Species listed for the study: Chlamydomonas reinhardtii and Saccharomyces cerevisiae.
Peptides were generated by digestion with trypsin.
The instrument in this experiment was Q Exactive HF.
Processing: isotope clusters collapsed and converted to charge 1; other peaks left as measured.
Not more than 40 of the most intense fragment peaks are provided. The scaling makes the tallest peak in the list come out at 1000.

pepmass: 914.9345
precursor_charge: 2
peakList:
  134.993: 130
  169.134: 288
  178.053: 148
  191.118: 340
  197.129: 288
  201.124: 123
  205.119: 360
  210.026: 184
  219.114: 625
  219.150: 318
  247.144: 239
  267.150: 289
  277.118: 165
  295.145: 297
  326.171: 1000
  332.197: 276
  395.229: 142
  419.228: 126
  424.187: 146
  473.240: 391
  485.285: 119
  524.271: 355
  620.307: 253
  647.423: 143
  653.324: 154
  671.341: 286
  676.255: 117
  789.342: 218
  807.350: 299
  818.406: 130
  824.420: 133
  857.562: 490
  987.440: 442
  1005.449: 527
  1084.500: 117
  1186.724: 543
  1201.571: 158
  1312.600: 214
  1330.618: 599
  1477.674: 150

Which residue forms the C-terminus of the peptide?
The residue is serine (S).

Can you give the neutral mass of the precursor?
The expression (m/z − 1.00728) × 2 evaluates to 1827.854 Da.

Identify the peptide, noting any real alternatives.
AFLSEDGSPTPVEFFVS (very high)

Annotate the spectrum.
169.134 = internal PV-CO; 191.118 = a2; 197.129 = internal PV; 201.124 = internal LS; 205.119 = y2; 219.114 = b2; 219.150 = internal FV-CO; 247.144 = internal FV; 267.150 = internal FF-CO; 277.118 = internal EF; 295.145 = internal FF; 326.171 = internal PVE; 332.197 = b3; 395.229 = internal PTPV; 419.228 = b4; 424.187 = internal EFF; 473.240 = internal PVEF; 524.271 = internal PTPVE; 620.307 = internal PVEFF; 671.341 = internal PTPVEF; 789.342 = b8-H2O; 807.350 = b8; 824.420 = y7; 987.440 = b10-H2O; 1005.449 = b10; 1084.500 = b11-H2O; 1201.571 = b12; 1312.600 = b13-H2O; 1330.618 = b13; 1477.674 = b14

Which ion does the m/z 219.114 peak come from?
m/z 219.114 is b2: the first 2 residues (AF), charge 1+.